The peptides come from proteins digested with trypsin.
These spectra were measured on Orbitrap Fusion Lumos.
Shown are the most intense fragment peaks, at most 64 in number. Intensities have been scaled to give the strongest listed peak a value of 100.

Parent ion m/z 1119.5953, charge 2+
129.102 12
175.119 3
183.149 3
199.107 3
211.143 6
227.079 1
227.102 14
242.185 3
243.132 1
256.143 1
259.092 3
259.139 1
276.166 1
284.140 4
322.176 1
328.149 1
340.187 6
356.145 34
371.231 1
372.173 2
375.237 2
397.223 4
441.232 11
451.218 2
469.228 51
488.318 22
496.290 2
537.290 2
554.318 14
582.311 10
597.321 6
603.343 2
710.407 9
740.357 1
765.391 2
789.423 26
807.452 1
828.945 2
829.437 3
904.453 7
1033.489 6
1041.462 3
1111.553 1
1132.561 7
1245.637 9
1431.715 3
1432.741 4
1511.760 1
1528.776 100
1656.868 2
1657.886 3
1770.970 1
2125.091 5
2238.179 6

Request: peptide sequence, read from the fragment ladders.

Since the precursor at m/z 1119.5953 has charge 2+, its neutral mass is 2237.176 Da.

y ladder from the C-terminus, baseline water + proton = 19.018:
y1 175.119: +156.101 = R
y2 276.166: +101.047 = T
y3 375.237: +99.071 = V
y4 488.318: +113.081 = L/I
y5 603.343: +115.025 = D
y6 789.423: +186.080 = W
y7 904.453: +115.030 = D
y8 1033.489: +129.036 = E
y9 1132.561: +99.072 = V
y10 1245.637: +113.076 = L/I
y11 1431.715: +186.078 = W
y12 1528.776: +97.061 = P
y13 1656.868: +128.092 = K
y? 2125.091: +468.223 = an open gap
From: last y ion; to: whole peptide (MH+); difference: 113.09 = L/I

Reading from the N-terminal end, the b series starts at a proton (1.007):
b2 211.143: +210.136 = perhaps L/I + P (order unknown)
b3 340.187: +129.044 = E
b4 469.228: +129.041 = E
b5 582.311: +113.083 = L/I
b6 710.407: +128.096 = K
b7 807.452: +97.045 = P

b 211.143 plus y 2125.091 differs from the neutral mass plus two protons by 97.04 = P

The peptide assignment is IPEELKPWLVEDWDLVTR, for which the calculated mass is 2237.173 Da. Telling L from I takes more than these masses.

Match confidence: very strong, 99%
Fragment matches: 175.119 = y1, 183.149 = a2, 199.107 = PE-CO internal, 211.143 = b2, 227.102 = PE internal, 242.185 = LK internal, 243.132 = EL internal, 256.143 = PW-CO internal, 259.092 = EE internal, 259.139 = y2-NH3, 276.166 = y2, 284.140 = PW internal, 322.176 = b3-H2O, 340.187 = b3, 356.145 = PEE internal, 371.231 = ELK internal, 372.173 = EEL internal, 375.237 = y3, 397.223 = PWL internal, 441.232 = a4, 451.218 = b4-H2O, 469.228 = b4, 488.318 = y4, 496.290 = PWLV internal, 554.318 = a5, 582.311 = b5, 597.321 = PEELK internal, 603.343 = y5, 710.407 = b6, 740.357 = PWLVED internal, 789.423 = y6, 807.452 = b7, 828.945 = y13++, 904.453 = y7, 1033.489 = y8, 1132.561 = y9, 1245.637 = y10, 1431.715 = y11, 1432.741 = b12-NH3, 1511.760 = y12-NH3, 1528.776 = y12, 1656.868 = y13, 2125.091 = y17, 2238.179 = precursor